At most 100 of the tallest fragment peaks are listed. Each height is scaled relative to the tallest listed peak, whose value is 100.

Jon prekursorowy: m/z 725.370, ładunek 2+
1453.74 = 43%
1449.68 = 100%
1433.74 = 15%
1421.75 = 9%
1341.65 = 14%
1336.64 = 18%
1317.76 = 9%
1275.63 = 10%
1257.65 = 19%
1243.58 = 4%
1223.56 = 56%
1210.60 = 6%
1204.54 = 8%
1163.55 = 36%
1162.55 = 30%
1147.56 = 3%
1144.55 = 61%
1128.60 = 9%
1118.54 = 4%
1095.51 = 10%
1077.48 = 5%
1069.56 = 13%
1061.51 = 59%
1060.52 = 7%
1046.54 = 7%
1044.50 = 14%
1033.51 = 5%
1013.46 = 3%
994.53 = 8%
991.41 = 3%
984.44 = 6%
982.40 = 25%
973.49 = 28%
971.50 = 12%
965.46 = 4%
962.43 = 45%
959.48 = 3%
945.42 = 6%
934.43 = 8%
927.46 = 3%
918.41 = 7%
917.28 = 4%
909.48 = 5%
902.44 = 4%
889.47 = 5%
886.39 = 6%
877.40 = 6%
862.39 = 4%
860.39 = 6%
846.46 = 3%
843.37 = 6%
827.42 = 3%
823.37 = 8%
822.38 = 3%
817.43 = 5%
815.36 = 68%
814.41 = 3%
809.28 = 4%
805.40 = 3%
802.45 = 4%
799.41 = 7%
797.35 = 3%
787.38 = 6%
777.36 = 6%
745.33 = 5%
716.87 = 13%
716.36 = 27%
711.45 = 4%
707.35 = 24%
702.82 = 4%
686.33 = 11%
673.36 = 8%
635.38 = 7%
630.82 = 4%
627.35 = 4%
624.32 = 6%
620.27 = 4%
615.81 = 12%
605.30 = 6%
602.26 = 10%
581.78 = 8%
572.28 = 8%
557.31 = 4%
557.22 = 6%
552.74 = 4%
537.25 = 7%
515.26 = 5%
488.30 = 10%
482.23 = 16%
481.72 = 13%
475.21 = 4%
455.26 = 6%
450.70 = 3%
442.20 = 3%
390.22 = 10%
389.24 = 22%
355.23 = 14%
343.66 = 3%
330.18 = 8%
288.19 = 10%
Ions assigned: 537.25 y5; 707.35 y7; 822.38 y8; 982.40 y9; 1095.51 y10; 1223.56 y11; 1336.64 y12; 355.23 b3; 1060.52 b9; 918.41 y9-CH4SO; 1077.48 y10-H2O; 716.36 precursor-H2O++
Assignment: IIQLC(cam)DGIM(ox)ASGR
Match confidence: 90%
Other contenders: none
Mods: carbamidomethylation on C5 and oxidation on M9
Calculated monoisotopic mass: 1448.7116 Da
Share of listed intensity explained: 17%
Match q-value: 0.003
Source protein: Huntingtin (Htt, P42859)
Location: 1500-1512
Protein's organism: Mus musculus

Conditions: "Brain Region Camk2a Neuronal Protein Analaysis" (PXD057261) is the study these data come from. Sample source (organism): Mus musculus. Experimental condition: extract: BONCAT-labelled protein enrichment (DBCO beads). Enzyme used for proteolysis: trypsin. Spectrometer: timsTOF Pro.